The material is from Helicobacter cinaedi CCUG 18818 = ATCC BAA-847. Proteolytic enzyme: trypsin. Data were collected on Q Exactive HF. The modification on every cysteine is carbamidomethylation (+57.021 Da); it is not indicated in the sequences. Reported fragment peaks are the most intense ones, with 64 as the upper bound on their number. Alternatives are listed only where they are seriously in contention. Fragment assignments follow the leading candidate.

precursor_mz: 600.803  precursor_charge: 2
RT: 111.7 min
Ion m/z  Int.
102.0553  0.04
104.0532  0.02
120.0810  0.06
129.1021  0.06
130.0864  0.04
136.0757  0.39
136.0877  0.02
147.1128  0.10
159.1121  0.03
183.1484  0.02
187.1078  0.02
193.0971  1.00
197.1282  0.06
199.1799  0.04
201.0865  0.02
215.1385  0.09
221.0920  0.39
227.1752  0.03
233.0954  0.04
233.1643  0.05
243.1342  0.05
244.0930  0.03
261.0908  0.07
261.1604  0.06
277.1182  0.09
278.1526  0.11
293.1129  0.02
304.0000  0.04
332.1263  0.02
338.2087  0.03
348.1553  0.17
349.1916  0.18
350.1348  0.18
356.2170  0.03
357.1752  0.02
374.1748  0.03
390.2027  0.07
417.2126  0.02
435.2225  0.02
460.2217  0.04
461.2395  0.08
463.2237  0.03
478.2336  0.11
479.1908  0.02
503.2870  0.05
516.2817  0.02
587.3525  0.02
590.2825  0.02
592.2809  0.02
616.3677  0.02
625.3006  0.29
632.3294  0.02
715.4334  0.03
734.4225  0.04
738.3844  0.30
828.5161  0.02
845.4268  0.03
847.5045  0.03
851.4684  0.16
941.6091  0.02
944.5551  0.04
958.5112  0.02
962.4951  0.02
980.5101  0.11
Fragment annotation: {"147.1128": "y1", "278.1526": "y2", "349.1916": "y3", "478.2336": "y4", "625.3006": "y5", "738.3844": "y6", "851.4684": "y7", "980.5101": "y8", "221.0920": "b2", "350.1348": "b3", "463.2237": "b4", "129.1021": "y1-H2O", "130.0864": "y1-NH3", "460.2217": "y4-H2O", "962.4951": "y8-H2O", "332.1263": "b3-H2O", "193.0971": "a2", "435.2225": "a4", "199.1799": "internal-II-CO", "201.0865": "internal-EA", "215.1385": "internal-EI-CO", "227.1752": "internal-II", "233.1643": "internal-IF-CO", "243.1342": "internal-EI", "261.1604": "internal-IF", "277.1182": "internal-FE", "293.1129": "internal-YE", "338.2087": "internal-EII-H2O", "348.1553": "internal-FEA", "356.2170": "internal-EII", "390.2027": "internal-IFE", "461.2395": "internal-IFEA", "503.2870": "internal-EIIF", "102.0553": "E immonium", "104.0532": "M immonium", "120.0810": "F immonium", "136.0757": "Y immonium"}
Sequences that fit:
1. GYEIIFEAMK | near certain
PTMs: none
Backbone bonds with an ion: 8 of 9
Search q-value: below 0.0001
Organism: Helicobacter cinaedi
Residues whose order the peaks leave open: G1-Y2